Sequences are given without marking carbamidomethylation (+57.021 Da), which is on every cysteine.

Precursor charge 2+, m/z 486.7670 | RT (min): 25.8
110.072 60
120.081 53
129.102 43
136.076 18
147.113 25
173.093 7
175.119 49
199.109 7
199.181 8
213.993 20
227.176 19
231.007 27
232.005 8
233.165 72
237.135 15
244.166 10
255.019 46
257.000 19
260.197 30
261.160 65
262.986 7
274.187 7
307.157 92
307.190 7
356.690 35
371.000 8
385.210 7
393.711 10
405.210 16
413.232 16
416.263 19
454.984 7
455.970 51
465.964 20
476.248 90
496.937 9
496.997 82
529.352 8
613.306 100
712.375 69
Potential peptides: {"FLVHATER": "near certain, 99%"}
Modifications: none
Molecular formula: C44H69N13O12
Precursor error: +0.6 ppm
Share of listed intensity explained: 58%
Organism: Homo sapiens
Observed mass: 971.519 Da
Stretches of unproven order: T6-E7
Peak assignments: 613.31 = y5, 307.16 = y5^2+, 476.25 = y4, 233.17 = a2, 712.38 = y6, 261.16 = b2, 110.07 = imm(H), 120.08 = imm(F), 175.12 = y1, 356.69 = y6^2+, 413.23 = y7^2+, 405.21 = y3, 237.14 = int VH, 173.09 = int AT

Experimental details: Origin (species): Homo sapiens. Peptide fragmentation: HCD.